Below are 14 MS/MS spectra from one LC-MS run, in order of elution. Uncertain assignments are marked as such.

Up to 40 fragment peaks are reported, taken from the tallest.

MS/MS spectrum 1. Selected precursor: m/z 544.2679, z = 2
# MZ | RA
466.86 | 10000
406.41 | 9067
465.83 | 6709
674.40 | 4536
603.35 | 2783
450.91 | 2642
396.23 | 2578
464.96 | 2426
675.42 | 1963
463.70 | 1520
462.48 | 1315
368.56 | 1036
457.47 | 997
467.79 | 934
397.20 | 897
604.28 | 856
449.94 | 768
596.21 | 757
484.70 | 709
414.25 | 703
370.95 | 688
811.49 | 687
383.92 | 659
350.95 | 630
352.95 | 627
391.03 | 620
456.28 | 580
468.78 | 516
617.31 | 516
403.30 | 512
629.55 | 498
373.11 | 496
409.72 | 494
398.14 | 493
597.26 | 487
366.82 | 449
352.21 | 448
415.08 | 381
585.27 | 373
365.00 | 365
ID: no confident match

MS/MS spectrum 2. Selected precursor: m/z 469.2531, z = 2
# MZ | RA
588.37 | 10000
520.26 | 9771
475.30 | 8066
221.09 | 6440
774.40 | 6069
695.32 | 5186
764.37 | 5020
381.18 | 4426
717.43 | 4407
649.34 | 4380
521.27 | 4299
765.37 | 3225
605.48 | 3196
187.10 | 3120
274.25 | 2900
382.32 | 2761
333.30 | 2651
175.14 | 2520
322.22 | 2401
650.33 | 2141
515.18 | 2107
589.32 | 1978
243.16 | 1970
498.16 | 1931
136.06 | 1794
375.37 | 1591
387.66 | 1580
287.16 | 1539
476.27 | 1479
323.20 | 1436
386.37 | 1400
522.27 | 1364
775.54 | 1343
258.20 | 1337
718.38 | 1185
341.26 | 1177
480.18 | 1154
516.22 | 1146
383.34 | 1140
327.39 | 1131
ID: no confident match

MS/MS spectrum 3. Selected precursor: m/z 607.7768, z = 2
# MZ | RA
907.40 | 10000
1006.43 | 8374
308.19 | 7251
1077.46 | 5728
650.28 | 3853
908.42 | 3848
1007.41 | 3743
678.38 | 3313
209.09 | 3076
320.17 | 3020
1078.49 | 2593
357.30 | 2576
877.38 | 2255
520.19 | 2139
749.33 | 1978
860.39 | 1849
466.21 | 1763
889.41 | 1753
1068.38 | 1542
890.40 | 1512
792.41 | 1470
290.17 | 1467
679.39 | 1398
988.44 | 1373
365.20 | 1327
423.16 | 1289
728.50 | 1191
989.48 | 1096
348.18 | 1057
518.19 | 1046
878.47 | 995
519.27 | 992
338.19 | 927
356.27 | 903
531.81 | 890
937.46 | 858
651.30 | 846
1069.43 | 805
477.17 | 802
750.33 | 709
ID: none found

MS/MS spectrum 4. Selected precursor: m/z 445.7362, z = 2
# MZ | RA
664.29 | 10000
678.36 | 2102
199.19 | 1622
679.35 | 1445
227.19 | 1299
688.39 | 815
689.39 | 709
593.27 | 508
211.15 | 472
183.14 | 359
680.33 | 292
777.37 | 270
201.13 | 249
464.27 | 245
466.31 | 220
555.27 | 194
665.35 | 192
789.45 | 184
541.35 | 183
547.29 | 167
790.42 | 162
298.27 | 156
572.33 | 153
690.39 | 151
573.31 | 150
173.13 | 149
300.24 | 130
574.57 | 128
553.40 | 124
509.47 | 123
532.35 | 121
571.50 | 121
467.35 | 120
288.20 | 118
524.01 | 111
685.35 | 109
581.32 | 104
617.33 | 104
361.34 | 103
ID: LIAEAMDK (0.75)
Labelled peaks: {"464.27": "y4", "593.27": "y5", "664.29": "y6", "777.37": "y7", "227.19": "b2", "199.19": "a2", "665.35": "y6+i"}

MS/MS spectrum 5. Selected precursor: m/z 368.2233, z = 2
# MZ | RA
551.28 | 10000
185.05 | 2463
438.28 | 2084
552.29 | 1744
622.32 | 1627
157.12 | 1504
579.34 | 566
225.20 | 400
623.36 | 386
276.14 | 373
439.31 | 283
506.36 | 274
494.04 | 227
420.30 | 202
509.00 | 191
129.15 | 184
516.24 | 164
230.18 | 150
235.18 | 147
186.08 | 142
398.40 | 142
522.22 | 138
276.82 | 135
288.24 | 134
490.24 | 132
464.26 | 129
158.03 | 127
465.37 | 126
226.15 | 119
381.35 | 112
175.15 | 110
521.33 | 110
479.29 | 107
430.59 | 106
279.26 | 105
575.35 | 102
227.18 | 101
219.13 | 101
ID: LALGYAK (0.70)
Labelled peaks: {"438.28": "y4", "551.28": "y5", "276.14": "y5^2", "622.32": "y6", "185.05": "b2", "420.30": "y4-H2O", "157.12": "a2", "439.31": "y4+i", "552.29": "y5+i", "623.36": "y6+i"}

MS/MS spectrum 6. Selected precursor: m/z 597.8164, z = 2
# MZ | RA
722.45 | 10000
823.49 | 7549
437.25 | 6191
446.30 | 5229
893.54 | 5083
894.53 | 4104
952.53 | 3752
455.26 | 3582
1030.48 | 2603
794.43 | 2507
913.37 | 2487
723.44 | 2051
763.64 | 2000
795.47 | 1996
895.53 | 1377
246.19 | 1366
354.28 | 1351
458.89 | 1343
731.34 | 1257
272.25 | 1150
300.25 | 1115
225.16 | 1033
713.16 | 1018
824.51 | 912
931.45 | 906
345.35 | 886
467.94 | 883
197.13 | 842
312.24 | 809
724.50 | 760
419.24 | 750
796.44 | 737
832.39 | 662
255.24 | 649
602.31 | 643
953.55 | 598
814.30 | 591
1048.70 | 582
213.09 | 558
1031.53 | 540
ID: ELETFETVVK (0.99)
Modified residues: none | Molecular formula: C54H87N11O19 | Calculated mass: 1193.6180 Da | Residues whose order the peaks leave open: E1-L2, F5-E6, V9-K10
Labelled peaks: {"246.19": "y2", "345.35": "y3", "446.30": "y4", "722.45": "y6", "823.49": "y7", "952.53": "y8", "467.94": "y8-H2O^2", "225.16": "b2-H2O", "354.28": "b3-H2O", "455.26": "b4-H2O", "602.31": "b5-H2O", "731.34": "b6-H2O", "832.39": "b7-H2O", "931.45": "b8-H2O", "1030.48": "b9-H2O", "723.44": "y6+i", "824.51": "y7+i", "953.55": "y8+i"}

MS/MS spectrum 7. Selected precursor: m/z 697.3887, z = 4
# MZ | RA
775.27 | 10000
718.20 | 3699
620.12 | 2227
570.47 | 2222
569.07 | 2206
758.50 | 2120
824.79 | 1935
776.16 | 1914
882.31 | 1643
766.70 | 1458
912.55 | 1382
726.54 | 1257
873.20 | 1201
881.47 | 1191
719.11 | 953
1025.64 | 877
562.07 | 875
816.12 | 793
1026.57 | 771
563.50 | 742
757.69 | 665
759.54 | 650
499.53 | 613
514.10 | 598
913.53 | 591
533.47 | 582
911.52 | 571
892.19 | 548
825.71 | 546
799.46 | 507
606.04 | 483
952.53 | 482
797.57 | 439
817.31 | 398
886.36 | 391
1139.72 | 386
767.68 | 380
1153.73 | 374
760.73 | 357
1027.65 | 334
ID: not identified

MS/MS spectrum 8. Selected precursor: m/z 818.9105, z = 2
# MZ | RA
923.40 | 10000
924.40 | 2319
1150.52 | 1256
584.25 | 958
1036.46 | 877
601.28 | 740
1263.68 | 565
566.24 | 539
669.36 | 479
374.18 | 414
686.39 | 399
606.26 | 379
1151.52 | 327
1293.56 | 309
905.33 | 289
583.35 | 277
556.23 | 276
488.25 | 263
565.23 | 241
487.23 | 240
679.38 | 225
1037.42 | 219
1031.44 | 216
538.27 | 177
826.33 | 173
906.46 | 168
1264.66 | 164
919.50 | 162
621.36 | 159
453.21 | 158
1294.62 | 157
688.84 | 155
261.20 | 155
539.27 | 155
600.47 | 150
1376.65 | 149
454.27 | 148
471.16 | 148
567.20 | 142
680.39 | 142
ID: unidentified

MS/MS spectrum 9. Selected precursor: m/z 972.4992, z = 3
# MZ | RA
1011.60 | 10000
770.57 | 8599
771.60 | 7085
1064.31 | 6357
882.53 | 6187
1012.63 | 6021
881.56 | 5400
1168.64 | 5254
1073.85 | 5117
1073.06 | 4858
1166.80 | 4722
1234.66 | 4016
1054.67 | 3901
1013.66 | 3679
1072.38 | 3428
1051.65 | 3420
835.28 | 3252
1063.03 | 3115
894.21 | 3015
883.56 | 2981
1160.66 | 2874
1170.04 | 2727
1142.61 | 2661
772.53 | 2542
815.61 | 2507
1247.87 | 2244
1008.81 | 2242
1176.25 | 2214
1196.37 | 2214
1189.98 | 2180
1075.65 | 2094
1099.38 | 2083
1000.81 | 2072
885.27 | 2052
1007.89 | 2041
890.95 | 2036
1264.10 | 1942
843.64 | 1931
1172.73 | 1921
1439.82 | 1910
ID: unknown

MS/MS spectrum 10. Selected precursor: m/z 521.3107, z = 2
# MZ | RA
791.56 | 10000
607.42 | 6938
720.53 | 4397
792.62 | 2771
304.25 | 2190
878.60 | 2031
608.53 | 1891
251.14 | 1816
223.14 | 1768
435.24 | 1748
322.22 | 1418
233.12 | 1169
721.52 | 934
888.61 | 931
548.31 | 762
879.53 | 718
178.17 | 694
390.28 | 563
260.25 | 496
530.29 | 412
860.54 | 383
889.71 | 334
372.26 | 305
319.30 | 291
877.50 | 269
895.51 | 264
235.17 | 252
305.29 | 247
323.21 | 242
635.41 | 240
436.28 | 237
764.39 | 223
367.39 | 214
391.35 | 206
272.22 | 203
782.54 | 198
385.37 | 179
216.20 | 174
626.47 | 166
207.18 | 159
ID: unidentified

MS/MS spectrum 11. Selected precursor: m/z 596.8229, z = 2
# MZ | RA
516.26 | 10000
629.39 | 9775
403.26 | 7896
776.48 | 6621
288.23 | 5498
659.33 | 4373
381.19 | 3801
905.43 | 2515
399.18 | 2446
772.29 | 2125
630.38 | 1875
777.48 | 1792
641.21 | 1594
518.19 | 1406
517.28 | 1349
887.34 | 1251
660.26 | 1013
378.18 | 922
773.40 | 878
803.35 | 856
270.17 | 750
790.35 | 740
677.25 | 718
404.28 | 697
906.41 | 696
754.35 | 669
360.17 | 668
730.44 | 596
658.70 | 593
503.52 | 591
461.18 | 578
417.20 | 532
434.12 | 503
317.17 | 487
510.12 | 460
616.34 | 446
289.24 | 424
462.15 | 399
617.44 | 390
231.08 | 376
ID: KGNSEIFEIR (0.40)
Labelled peaks: {"288.23": "y2", "417.20": "y3", "516.26": "b5", "629.39": "b6", "776.48": "b7", "905.43": "b8", "270.17": "y2-H2O", "399.18": "y3-H2O", "517.28": "b5+i", "630.38": "b6+i", "777.48": "b7+i", "906.41": "b8+i"}

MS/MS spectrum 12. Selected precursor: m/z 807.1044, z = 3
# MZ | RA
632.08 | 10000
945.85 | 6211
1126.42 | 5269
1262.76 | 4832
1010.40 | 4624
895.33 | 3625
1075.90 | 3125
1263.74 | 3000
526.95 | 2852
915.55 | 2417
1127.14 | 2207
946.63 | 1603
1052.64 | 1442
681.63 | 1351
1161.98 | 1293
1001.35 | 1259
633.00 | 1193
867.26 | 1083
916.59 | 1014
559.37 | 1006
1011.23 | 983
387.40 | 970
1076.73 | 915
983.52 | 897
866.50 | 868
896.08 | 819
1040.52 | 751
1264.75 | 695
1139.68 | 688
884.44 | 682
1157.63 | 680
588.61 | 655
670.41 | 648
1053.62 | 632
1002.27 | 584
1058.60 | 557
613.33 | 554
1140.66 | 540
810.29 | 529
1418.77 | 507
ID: unidentified

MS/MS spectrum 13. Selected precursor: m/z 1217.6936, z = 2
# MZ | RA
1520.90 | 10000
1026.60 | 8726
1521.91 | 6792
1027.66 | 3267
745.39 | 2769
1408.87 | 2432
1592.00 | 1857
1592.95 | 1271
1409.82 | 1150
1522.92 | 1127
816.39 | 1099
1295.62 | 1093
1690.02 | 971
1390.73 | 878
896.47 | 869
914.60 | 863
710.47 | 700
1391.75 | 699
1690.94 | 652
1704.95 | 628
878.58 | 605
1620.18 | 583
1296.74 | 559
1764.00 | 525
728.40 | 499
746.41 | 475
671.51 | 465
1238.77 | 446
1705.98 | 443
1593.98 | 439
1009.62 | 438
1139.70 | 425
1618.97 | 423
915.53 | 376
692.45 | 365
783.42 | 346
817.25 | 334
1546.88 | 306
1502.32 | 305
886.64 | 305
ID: unidentified

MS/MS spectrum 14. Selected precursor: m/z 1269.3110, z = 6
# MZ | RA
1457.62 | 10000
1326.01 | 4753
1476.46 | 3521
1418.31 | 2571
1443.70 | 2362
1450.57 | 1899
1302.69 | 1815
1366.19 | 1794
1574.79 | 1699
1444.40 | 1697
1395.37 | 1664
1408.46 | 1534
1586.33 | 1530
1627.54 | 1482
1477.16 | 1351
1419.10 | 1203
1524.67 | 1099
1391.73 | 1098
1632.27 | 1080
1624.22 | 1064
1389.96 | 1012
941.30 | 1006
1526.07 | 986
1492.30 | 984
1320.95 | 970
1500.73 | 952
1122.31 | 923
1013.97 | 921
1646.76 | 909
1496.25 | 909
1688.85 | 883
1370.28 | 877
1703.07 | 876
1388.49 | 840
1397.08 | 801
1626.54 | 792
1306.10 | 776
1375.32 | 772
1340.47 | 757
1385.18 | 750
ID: no confident match

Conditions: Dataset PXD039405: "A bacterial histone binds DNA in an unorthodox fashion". Conditions of this sample: organism: Bdellovibrio bacteriovorus; material: cells; extract: sucrose gradient top fraction (soluble cytosolic proteins); method: LTQ Orbitrap Velos, CID, 120 min stepped gradient. Digest: trypsin. Fragmentation was carried out by CID. Fragment masses are of low resolution, good to about 0.5 m/z.